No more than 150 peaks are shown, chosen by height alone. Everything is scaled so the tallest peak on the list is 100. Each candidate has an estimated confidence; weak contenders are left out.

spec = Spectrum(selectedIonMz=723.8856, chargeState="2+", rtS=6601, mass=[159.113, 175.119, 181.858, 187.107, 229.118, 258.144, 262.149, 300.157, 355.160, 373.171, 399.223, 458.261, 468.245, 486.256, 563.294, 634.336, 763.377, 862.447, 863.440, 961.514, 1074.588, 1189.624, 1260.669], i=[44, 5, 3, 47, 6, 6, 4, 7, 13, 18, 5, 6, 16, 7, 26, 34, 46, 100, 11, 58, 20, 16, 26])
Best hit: SVADLVVEAGLMSR (0.99)
PTMs: none
Calculated monoisotopic mass: 1445.7548 Da
Error: +1.3 ppm
Matched intensity: 97%
Bond coverage: 10 of 13
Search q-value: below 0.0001
Precursor neutral mass: 1445.757 Da
Matched peaks:
  862.447 y8
  961.514 y9
  187.107 b2
  763.377 y7
  159.113 a2
  634.336 y6
  1260.669 y12
  563.294 y5
  1074.588 y10
  373.171 b4
  1189.624 y11
  468.245 b5-H2O
  355.160 b4-H2O
  300.157 int(ADL)
  486.256 b5
  458.261 a5
  258.144 b3
  229.118 int(DL)
  175.119 y1
  399.223 int(VADL)
  262.149 y2

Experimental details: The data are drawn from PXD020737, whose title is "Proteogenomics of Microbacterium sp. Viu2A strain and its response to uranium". The sample material stems from Microbacterium sp. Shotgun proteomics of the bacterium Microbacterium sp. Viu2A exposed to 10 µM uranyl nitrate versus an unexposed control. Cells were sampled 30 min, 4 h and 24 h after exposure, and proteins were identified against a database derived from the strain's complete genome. Sample conditions: strain: Viu2A. Proteolysis: trypsin. The experiment used Q Exactive HF as its mass spectrometer.